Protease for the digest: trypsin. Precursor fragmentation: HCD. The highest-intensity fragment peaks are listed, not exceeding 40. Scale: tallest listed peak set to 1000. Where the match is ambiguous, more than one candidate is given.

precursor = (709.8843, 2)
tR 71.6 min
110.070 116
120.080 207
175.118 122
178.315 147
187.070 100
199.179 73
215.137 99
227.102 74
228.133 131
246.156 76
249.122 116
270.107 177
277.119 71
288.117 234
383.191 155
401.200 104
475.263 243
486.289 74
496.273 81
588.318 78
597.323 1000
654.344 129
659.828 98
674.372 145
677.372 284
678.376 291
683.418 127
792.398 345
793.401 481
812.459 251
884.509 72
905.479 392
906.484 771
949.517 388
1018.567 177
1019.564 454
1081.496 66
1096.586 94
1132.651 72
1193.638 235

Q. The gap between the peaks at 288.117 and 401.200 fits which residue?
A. Between the peaks lies a gap of 113.083, matching leucine or isoleucine (L/I), for which the residue mass is 113.084.

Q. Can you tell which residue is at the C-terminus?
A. R (arginine).

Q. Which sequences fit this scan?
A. GETLLLDGQFVAR - near certain

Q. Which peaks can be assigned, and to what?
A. 175.118: y1 +R, 246.156: y2 +A, 677.372: y6, 792.398: y7 +D, 905.479: y8 +L, 1018.567: y9 +L, 187.070: b2 +GE, 288.117: b3 +T, 401.200: b4 +L, 475.263: y4-NH3, 270.107: b3-H2O, 383.191: b4-H2O, 496.273: b5-H2O, 120.080: imm F

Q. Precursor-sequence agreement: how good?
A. Computed m/z 709.8855, giving -1.7 ppm error.

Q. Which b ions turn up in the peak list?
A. b2, b3 and b4.

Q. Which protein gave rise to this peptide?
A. Pyrimidine-specific carbamoyl phosphate synthase-aspartate carbamoyl transferase (Rt10032_c01g0469, A0A511K7X6, Rhodotorula toruloides), residues 1876 to 1888 (not unique: other genes encoding it, 3).

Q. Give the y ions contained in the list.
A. y1, y2, y6, y7, y8 and y9.